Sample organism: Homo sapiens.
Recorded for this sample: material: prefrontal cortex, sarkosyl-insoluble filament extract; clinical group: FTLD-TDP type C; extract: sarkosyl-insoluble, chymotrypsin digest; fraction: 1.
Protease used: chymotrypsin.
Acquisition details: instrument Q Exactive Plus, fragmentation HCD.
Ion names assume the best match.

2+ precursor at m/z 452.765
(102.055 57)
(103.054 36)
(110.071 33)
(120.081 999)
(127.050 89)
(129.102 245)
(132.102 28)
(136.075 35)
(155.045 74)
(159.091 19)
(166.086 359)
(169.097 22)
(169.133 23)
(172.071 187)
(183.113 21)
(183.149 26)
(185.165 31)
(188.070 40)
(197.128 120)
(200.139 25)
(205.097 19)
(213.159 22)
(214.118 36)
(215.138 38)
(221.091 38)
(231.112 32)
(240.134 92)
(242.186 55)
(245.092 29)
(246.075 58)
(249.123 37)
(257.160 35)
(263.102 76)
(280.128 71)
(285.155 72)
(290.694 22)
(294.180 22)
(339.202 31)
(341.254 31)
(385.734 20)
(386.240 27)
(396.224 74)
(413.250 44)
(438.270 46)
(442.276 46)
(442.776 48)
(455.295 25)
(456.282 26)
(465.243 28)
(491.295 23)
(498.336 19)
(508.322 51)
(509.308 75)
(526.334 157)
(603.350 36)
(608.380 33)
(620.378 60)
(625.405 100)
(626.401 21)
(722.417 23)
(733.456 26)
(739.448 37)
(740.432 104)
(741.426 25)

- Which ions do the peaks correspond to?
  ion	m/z
y1	166.086
y2	280.128
y5	620.378
y6	733.456
b2	172.071
b3	285.155
b4	413.250
b5	526.334
b6	625.405
b7	739.448
y2-17	263.102
y5-17	603.350
b2-17	155.045
b4-17	396.224
b5-18	508.322
b5-17	509.308
b6-17	608.380
b7-17	722.417
a3	257.160
a5	498.336
IV-28 internal	185.165
IV internal	213.159
VN internal	214.118
IK internal	242.186
KIV internal	341.254
KIVN internal	455.295
imm(F)	120.081

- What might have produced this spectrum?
  - GNIKIVNF	confident, 99%

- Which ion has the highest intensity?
  The annotation at m/z 120.081 is imm(F), which stands for the immonium ion of phenylalanine.